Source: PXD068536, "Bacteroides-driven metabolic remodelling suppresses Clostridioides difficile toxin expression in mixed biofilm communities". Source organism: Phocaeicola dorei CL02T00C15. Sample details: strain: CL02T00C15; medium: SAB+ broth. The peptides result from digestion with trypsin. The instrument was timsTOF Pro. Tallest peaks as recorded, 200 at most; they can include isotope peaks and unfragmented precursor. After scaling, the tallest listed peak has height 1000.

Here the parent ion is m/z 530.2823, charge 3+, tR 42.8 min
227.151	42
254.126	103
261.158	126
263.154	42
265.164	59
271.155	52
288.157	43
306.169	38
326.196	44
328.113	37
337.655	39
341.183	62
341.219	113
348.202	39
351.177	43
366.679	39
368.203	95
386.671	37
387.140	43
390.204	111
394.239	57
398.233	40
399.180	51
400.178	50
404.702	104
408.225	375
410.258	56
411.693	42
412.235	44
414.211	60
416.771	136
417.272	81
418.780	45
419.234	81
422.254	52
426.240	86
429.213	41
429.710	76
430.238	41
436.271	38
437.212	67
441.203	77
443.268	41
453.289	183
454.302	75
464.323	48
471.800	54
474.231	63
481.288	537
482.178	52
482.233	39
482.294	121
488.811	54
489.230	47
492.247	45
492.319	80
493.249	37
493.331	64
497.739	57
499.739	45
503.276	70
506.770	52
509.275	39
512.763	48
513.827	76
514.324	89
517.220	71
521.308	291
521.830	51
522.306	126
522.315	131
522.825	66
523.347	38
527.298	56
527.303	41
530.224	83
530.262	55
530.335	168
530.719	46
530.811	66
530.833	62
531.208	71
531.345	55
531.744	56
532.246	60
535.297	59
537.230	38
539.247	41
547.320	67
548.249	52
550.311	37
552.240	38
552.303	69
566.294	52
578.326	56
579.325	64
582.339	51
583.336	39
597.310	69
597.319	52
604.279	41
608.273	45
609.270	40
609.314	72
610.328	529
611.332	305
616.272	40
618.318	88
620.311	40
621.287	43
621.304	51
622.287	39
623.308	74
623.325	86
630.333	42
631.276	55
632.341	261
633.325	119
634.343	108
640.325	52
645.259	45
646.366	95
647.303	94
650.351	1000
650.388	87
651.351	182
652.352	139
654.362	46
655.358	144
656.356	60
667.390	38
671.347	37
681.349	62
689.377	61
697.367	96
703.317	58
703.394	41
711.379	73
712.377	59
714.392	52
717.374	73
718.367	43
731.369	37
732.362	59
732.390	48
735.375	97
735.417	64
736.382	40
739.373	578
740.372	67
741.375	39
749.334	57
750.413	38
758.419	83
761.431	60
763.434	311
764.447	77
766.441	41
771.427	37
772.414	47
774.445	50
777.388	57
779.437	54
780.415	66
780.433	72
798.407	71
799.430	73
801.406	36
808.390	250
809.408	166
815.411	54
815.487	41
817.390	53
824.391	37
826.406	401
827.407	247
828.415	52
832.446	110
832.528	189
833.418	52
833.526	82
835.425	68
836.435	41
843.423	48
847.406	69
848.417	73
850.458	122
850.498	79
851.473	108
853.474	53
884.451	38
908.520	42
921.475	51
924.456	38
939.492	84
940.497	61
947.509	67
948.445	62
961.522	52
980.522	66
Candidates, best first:
- NRPIEESLELFNK [confident]
Chemical formula: C70H113N19O23
Error: -0.4 ppm
Bonds covered: 10 of 12
Neutral mass: 1587.825 Da
Stretches of unproven order: N1-R2, N12-K13
Peak annotations:
  254.13 b(2)-NH3
  261.16 y(2)
  271.16 b(2)
  351.18 b(3)-NH3
  368.20 b(3)
  390.20 int(ELF)
  404.70 b(7)-H2O++
  408.23 y(3)
  481.29 b(4)
  482.29 b(4) 13C
  521.31 y(4)
  522.31 y(4) 13C
  522.32 y(4) 13C
  582.34 a(5)
  610.33 b(5)
  611.33 b(5) 13C
  632.34 y(5)-H2O
  633.33 y(5)-NH3
  650.35 y(5)
  651.35 y(5) 13C
  652.35 y(5) 13C2
  711.38 a(6)
  712.38 a(6) 13C
  739.37 b(6)
  740.37 b(6) 13C
  741.38 b(6) 13C2
  763.43 y(6)
  798.41 a(7)
  808.39 b(7)-H2O
  826.41 b(7)
  827.41 b(7) 13C
  828.42 b(7) 13C2
  832.45 y(7)-H2O
  850.46 y(7)
  921.48 b(8)-H2O
  939.49 b(8)
  940.50 b(8) 13C